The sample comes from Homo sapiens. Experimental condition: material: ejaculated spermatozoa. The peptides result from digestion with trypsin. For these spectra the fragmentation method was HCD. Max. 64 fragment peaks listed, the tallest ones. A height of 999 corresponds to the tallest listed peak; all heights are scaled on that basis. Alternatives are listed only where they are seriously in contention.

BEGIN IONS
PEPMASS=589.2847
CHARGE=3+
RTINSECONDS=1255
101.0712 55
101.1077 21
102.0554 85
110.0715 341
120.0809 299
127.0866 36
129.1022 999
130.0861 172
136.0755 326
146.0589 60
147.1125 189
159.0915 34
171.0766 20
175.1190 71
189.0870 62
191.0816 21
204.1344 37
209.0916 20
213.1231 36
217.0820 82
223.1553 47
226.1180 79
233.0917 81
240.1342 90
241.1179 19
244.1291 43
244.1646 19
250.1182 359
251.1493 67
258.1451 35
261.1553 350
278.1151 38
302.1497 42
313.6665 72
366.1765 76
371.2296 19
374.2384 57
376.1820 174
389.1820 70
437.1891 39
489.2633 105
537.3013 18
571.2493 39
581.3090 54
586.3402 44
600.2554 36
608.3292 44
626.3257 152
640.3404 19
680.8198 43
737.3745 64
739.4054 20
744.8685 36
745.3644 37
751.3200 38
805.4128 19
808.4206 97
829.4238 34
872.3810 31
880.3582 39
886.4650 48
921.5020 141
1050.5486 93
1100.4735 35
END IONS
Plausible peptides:
  NYKSEEEFIHIN(deam)NK [0.95]
Modified residues: deamidation on N12; Calculated monoisotopic mass: 1764.8319 Da; Precursor mass error: +0.2 ppm; Share of listed intensity explained: 73%; Bond coverage: 10 of 13; Protein: Lysine--tRNA ligase (KARS1, Q15046); Position in protein: 162-175; Species: Homo sapiens; Neutral mass: 1764.832 Da
Fragment annotation: 101.11: Imm-K | 102.06: Imm-E | 110.07: Imm-H | 120.08: Imm-F | 129.10: y1-18 | 130.09: y1-17 | 136.08: Imm-Y | 147.11: y1 | 189.09: internal-SE-28 | 217.08: internal-SE | 223.16: internal-IH-28 | 244.13: y2-17 | 250.12: a2 | 251.15: internal-IH | 261.16: y2 | 278.12: b2 | 313.67: y5^2 | 366.18: internal-HIN(deam) | 376.18: y3 | 389.18: b3-17 | 489.26: y4 | 626.33: y5 | 680.82: y11^2 | 739.41: y6 | 744.87: y12^2 | 745.36: y12^2 isotope | 751.32: b6 | 880.36: b7 | 886.47: y7